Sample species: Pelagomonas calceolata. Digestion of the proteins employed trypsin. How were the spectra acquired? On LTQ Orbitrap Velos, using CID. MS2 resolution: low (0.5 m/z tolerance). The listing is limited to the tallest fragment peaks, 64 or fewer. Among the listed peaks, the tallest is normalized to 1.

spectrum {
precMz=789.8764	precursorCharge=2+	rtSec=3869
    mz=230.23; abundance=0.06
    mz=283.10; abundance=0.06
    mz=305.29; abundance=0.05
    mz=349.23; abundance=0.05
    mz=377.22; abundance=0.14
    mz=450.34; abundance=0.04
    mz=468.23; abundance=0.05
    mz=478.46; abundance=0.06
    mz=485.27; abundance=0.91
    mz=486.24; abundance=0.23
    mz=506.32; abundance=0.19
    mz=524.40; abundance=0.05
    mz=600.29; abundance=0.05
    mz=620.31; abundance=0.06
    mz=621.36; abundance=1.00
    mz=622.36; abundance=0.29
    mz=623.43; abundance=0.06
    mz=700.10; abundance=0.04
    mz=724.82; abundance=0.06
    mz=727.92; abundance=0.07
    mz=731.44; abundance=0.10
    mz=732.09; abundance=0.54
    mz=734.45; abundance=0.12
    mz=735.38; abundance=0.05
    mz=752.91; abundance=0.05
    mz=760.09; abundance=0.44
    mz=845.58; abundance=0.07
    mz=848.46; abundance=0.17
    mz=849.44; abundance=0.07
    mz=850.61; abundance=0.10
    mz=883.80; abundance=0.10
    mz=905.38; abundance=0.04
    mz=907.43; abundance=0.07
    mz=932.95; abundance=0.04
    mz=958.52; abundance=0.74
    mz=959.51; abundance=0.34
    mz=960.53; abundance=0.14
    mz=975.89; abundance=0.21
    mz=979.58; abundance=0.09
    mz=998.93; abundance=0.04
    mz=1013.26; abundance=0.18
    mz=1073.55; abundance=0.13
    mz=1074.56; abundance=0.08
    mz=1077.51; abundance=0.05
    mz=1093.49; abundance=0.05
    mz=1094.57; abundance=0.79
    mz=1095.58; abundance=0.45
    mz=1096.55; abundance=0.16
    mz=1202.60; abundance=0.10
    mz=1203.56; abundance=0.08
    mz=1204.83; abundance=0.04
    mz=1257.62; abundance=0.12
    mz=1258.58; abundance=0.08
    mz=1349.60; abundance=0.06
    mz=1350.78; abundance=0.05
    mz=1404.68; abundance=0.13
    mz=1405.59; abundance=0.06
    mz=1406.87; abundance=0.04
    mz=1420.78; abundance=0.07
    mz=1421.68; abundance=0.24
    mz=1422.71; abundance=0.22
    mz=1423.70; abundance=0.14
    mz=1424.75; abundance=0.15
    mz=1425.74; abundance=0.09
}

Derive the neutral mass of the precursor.
1577.738 Da, where the mass equals 2 times (m/z − 1.00728).

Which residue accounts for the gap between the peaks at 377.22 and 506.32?
The gap comes to 129.10. The residue that fits is glutamate (E), residue mass 129.04.

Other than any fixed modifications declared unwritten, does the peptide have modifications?
Yes; a TMT 6/10/11-plex tag on the N-terminus.

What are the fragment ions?
621.36 is b_3, 485.27 is y_3, 1094.57 is b_7, 958.52 is y_7, 1095.58 is b_7 iso1, 959.51 is y_7 iso1, 622.36 is b_3 iso1, 486.24 is y_3 iso1, 506.32 is b_2, 848.46 is b_5, 377.22 is b_1, 1404.68 is b_9, 1073.55 is y_8, 1257.62 is b_8, 734.45 is b_4, 1202.60 is y_9, 731.44 is y_5, 979.58 is b_6, 1074.56 is y_8 iso1, 1258.58 is b_8 iso1, 1203.56 is y_9 iso1, 849.44 is b_5 iso1, 478.46 is a_2, 1405.59 is b_9 iso1, 349.23 is a_1, 735.38 is b_4 iso1, 600.29 is y_4, 305.29 is y_2-17, 468.23 is y_3-17, 1077.51 is b_7-17

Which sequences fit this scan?
(tmt)-FEDLNMDYFR
Certainty: high
Not ruled out: n/a

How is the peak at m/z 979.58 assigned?
The signal at m/z 979.58 is annotated b_6: the first 6 residues (FEDLNM), charge 1+.

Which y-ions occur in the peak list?
y3, y4, y5, y7, y8 and y9.

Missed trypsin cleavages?
Zero.